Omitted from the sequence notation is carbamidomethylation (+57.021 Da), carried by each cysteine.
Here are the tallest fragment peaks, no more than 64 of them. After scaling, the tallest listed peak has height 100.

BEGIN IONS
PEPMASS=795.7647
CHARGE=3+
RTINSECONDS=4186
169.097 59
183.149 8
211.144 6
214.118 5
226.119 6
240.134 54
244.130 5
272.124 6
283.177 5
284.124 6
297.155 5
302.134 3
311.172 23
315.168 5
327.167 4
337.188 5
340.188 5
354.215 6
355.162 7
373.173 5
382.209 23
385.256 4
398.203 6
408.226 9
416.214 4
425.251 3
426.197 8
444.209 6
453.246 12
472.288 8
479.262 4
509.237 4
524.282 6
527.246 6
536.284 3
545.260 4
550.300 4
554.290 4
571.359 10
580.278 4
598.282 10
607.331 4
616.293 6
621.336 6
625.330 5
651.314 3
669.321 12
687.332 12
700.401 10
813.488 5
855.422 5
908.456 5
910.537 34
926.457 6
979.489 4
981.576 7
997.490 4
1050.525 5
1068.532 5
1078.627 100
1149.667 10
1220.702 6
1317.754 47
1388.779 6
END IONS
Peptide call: AAETATAAPAAAAPAAPAPLEVSPLR
Chance of being right: 99%
Other candidates: n/a
Chemical formula: C105H173N29O34
Calculated mass: 2384.2700 Da
Error: +1.0 ppm
Explained intensity: 87%
Bond coverage: 20 of 25
Peak identities: 385.26 [y3], 472.29 [y4], 571.36 [y5], 700.40 [y6], 813.49 [y7], 910.54 [y8], 981.58 [y9], 1078.63 [y10], 1149.67 [y11], 1220.70 [y12], 1317.75 [y13], 1388.78 [y14], 272.12 [b3], 373.17 [b4], 444.21 [b5], 545.26 [b6], 616.29 [b7], 687.33 [b8], 855.42 [b10], 926.46 [b11], 997.49 [b12], 1068.53 [b13], 355.16 [b4-H2O], 426.20 [b5-H2O], 527.25 [b6-H2O], 598.28 [b7-H2O], 669.32 [b8-H2O], 908.46 [b11-H2O], 979.49 [b12-H2O], 1050.53 [b13-H2O], 244.13 [a3], 416.21 [a5], 169.10 [int(AP)], 183.15 [int(PL-CO)], 211.14 [int(PL)], 214.12 [int(AAA)], 240.13 [int(AAP)], 284.12 [int(AET-H2O)], 302.13 [int(AET)], 311.17 [int(AAPA)], 315.17 [int(ATAA)], 337.19 [int(PAAP)], 340.19 [int(PLE)], 382.21 [int(PAAAA)], 408.23 [int(PAAPA)], 479.26 [int(PAAAAP)]

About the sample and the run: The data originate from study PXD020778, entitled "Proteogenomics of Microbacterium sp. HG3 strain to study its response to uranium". Sampled organism(s): Microbacterium sp. Sample details: strain: HG3. Protease: trypsin. Instrument: Q Exactive HF.